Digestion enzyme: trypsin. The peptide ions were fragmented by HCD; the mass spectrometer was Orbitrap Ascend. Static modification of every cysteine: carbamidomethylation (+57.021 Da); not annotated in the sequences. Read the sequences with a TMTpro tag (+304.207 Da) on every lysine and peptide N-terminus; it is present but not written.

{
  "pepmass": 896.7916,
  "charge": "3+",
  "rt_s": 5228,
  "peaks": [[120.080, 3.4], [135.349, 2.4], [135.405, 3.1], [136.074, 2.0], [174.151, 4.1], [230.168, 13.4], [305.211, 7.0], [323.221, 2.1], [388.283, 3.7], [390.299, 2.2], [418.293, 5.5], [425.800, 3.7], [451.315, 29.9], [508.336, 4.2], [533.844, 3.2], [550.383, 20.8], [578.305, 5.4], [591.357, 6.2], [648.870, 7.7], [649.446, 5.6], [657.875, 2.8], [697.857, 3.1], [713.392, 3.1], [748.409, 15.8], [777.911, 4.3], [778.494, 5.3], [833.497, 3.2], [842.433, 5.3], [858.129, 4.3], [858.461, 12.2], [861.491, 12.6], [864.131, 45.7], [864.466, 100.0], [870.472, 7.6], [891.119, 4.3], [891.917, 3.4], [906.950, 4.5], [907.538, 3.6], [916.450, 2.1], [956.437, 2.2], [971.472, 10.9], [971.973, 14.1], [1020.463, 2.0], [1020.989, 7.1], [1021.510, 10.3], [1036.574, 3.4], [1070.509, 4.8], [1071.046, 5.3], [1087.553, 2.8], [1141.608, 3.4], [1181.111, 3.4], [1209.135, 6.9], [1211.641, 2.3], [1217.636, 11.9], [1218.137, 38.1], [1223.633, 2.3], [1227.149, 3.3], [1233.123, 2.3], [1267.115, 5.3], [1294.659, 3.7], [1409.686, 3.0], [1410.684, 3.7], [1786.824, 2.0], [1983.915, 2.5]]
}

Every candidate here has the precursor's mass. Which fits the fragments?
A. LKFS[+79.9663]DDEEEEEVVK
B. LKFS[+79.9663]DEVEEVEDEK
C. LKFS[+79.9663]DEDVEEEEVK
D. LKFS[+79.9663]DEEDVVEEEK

Answer: A
b and y ion matches: 12 for A, 4 for B, 5 for C and 5 for D.

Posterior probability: 99%
Marked peaks:
- 120.080: Imm-F
- 305.211: whole tag
- 390.299: a1
- 418.293: b1
- 425.800: b2 2+
- 451.315: y1
- 533.844: b4-H3PO4 2+
- 550.383: y2
- 591.357: b5-H3PO4 2+
- 648.870: b6-H3PO4 2+
- 649.446: y3
- 697.857: b6 2+
- 713.392: b7-H3PO4 2+
- 777.911: b8-H3PO4 2+
- 778.494: y4
- 842.433: b9-H3PO4 2+
- 864.131: precursor-H3PO4 3+
- 864.466: precursor-H3PO4 3+ M+1
- 891.119: precursor-NH3 3+
- 906.950: b10-H3PO4 2+
- 907.538: y5
- 971.472: b11-H3PO4 2+
- 971.973: b11-H3PO4 2+ M+1
- 1020.463: b11 2+
- 1036.574: y6
- 1294.659: y8
- 1409.686: y9
- 1410.684: y9 M+1